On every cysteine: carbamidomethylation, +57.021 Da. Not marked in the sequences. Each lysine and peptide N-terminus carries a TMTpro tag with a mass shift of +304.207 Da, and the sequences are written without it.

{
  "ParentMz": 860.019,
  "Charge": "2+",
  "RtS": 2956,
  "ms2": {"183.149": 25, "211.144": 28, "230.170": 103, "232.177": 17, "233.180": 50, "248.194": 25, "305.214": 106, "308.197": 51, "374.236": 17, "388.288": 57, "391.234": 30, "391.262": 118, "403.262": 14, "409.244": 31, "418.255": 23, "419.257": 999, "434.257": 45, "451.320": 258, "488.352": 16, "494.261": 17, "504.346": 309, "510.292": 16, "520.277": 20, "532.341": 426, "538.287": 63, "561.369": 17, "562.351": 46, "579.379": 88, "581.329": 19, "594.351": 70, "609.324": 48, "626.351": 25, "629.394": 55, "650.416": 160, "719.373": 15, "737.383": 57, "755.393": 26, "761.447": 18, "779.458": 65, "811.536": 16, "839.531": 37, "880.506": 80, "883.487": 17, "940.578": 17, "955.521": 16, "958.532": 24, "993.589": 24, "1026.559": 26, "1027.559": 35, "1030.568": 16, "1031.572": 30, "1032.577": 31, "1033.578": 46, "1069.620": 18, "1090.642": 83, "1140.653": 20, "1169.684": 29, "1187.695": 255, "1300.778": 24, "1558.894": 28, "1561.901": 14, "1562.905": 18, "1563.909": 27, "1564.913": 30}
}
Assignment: NLPPLTEAQK (prob. 0.99)
Mods: only the fixed ones; Elemental formula: C65[13C]14H133N15[15N]4O22; Matched intensity: 79%; Cleavages seen: 9 of 9; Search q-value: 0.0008; Source protein: COP9 signalosome subunit 7A (Cops7a, G3V8Z9); Neutral mass: 1718.023 Da; Order not shown by the fragments: none
Peak identities:
b1: 419.257
b2: 532.341
a2: 504.346
y1: 451.320
y8: 1187.695
y3: 650.416
a1: 391.262
cleaved tag: 305.214
y2: 579.379
y7: 1090.642
y5: 880.506
y8 2+: 594.351
y4: 779.458
internal PPLTE: 538.287
b3: 629.394
internal LPP: 308.197
internal PPLTEA: 609.324
y2-NH3: 562.351
b5: 839.531
internal PPLT: 409.244
y8-H2O: 1169.684
internal LP: 211.144
internal LP-CO: 183.149
y9: 1300.778
y6: 993.589
b8: 1140.653
b7: 1069.620
y4-H2O: 761.447
y2-H2O: 561.369
b6: 940.578
a5: 811.536

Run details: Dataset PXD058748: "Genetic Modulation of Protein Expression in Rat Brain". Origin (species): Rattus norvegicus. Cleaved with trypsin. Instrument: Orbitrap Fusion (fragmentation by HCD).